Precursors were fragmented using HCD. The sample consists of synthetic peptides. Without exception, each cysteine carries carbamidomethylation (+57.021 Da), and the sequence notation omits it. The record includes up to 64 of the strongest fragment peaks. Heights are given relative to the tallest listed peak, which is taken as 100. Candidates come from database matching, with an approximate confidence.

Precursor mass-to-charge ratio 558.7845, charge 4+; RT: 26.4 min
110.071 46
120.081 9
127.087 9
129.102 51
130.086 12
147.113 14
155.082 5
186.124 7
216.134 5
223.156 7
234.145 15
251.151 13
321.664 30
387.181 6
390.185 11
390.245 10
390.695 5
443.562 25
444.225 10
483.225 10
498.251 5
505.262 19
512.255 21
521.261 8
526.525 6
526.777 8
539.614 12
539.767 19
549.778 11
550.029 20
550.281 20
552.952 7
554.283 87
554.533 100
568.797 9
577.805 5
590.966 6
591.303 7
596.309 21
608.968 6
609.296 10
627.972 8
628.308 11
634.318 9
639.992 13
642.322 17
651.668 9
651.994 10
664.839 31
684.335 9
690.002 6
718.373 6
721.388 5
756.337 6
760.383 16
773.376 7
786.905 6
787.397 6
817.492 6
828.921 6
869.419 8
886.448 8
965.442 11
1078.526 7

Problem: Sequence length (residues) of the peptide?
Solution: The peptide is 20 residues long.

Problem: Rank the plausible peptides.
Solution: EGKFNNTLHLIGEHHDGVSK (confidence 0.99)

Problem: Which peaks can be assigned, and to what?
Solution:
  147.113 y(1)
  234.145 y(2)
  505.262 y(5)
  642.322 y(6)
  321.664 y(6)++
  965.442 y(9)
  483.225 y(9)++
  1078.526 y(10)
  539.767 y(10)++
  596.309 y(11)++
  664.839 y(12)++
  443.562 y(12)+++
  721.388 y(13)++
  828.921 y(15)++
  552.952 y(15)+++
  590.966 y(16)+++
  639.992 y(17)+++
  526.525 y(19)++++
  521.261 b(9)++
  577.805 b(10)++
  129.102 y(1)-H2O
  130.086 y(1)-NH3
  216.134 y(2)-H2O
  444.225 b(4)-H2O
  387.181 b(7)-H2O++
  886.448 b(8)-H2O
  512.255 b(9)-H2O++
  568.797 b(10)-H2O++
  718.373 b(13)-H2O++
  786.905 b(14)-H2O++
  787.397 b(14)-NH3++
  554.283 precursor-H2O++++
  554.533 precursor-NH3++++
  186.124 internal GK
  223.156 internal LH-CO
  251.151 internal LH
  110.071 H immonium
  120.081 F immonium
  526.777 y(19)++++ isotope
  591.303 y(16)+++ isotope